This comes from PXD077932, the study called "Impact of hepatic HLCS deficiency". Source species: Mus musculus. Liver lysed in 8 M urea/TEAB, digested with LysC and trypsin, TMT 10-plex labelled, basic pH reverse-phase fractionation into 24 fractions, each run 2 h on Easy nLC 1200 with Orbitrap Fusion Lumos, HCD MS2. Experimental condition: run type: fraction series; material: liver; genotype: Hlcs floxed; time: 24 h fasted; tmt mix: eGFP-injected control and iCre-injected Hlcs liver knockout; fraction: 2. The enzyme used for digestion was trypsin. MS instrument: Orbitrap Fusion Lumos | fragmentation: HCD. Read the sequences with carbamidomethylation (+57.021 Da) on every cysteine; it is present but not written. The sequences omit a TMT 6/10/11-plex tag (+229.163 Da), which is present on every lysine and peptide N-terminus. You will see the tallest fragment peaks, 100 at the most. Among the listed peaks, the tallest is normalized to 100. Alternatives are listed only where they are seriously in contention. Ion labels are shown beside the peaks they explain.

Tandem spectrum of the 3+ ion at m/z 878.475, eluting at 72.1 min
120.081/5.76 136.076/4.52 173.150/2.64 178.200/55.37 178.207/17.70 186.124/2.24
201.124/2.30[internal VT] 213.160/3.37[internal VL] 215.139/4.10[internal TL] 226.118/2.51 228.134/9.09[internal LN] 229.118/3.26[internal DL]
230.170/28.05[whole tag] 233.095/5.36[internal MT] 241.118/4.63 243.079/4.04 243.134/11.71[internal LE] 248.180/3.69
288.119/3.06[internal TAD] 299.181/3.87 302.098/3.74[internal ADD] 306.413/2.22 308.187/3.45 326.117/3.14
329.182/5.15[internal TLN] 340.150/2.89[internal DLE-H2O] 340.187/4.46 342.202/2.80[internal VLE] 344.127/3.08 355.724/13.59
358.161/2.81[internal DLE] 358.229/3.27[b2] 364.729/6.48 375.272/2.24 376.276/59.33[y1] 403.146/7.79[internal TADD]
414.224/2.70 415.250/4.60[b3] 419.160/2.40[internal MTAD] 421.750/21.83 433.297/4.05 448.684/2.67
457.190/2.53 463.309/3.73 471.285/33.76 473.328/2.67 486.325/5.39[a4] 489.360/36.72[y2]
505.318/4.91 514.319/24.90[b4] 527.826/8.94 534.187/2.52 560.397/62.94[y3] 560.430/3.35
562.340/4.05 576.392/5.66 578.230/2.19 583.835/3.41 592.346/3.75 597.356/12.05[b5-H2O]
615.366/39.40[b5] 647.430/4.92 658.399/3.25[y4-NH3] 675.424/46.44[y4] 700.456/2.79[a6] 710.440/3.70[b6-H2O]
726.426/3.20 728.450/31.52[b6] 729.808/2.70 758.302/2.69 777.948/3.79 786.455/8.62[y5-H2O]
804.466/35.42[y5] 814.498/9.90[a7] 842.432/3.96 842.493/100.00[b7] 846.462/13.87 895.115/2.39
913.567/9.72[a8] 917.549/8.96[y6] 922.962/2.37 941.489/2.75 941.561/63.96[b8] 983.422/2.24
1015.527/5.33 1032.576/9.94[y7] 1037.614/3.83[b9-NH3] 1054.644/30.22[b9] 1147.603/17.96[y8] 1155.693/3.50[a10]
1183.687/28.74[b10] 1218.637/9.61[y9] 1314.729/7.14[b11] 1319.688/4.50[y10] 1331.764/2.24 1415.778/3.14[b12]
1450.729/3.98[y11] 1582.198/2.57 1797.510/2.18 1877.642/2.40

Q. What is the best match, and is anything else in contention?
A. GAGVTLNVLEMTADDLEN(+0.98)ALK, high

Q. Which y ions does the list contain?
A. y1, y2, y3, y4, y5, y6, y7, y8, y9, y10 and y11.

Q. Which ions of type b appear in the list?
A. b2, b3, b4, b5, b6, b7, b8, b9, b10, b11 and b12.